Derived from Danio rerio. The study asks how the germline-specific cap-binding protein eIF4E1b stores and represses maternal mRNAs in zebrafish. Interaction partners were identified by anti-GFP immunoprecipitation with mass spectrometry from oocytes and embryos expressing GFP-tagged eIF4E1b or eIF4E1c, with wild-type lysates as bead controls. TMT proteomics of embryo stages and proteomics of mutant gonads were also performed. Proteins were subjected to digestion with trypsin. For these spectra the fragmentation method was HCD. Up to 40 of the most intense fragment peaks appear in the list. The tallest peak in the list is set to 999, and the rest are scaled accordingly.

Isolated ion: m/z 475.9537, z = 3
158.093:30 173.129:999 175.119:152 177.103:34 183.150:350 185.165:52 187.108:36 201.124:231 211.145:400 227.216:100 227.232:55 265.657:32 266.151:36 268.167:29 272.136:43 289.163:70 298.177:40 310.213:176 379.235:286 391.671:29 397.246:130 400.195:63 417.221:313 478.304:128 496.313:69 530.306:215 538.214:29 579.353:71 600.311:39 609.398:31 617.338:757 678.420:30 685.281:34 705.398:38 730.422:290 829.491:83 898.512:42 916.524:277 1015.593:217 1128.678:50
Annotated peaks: y1+ 175.119 | y2+ 289.163 | y3+ 417.221 | y4+ 530.306 | y4++ 265.657 | y5+ 617.338 | y6+ 730.422 | y7+ 829.491 | y8+ 916.524 | y9+ 1015.593 | y10+ 1128.678 | b2+ 201.124 | b3+ 298.177 | y1-NH3+ 158.093 | y2-NH3+ 272.136 | y3-NH3+ 400.195 | y5-NH3+ 600.311 | y8-H2O+ 898.512 | b6-H2O+ 579.353 | b7-H2O+ 678.420 | a2+ 173.129 | internal-PL-CO 183.150 | internal-VS 187.108 | internal-PL 211.145 | internal-VPL 310.213 | internal-PLVS 397.246 | internal-PLVSV 496.313 | internal-PLVSVL 609.398
Leading candidate: TVPLVSVLSLQNR
Estimated confidence: 99%
Runners-up: n/a
Calculated monoisotopic mass: 1424.8351 Da | Error: +2.9 ppm | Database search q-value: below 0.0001 | Protein match: Vitellogenin 2 (vtg2, Q1MTC4) | Organism: Danio rerio